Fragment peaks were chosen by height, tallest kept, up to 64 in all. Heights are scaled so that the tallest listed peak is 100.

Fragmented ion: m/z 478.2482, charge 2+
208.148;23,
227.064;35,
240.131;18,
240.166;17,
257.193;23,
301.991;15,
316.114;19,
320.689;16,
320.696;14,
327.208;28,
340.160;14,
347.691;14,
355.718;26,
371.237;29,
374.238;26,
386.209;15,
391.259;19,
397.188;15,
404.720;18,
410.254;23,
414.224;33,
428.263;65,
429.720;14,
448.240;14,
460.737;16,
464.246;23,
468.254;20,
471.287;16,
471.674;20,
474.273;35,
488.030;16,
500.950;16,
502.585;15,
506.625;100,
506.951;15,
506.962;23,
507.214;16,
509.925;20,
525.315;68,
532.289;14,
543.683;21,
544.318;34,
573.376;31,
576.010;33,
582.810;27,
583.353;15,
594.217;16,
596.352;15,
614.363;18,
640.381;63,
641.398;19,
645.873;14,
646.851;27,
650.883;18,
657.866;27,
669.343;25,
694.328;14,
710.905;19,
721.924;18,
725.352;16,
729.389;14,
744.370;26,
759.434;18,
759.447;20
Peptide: [Acetyl]-SDAGGGKKPP
Conf.: tentative, 60%
Measured neutral mass: 954.482 Da
Fragment ions:
227.064: b2-H2O
316.114: b3
320.689: y7++
347.691: y8-NH3++
404.720: y9-H2O++
583.353: y6
640.381: y7
725.352: b8-H2O

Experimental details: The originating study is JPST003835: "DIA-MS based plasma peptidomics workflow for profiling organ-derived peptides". Species of origin: Mus musculus. Recorded for this sample: material: cerebellum; extract: endogenous peptide extract. Measurement was carried out with no protease digestion. The experiment used timsTOF HT as its mass spectrometer.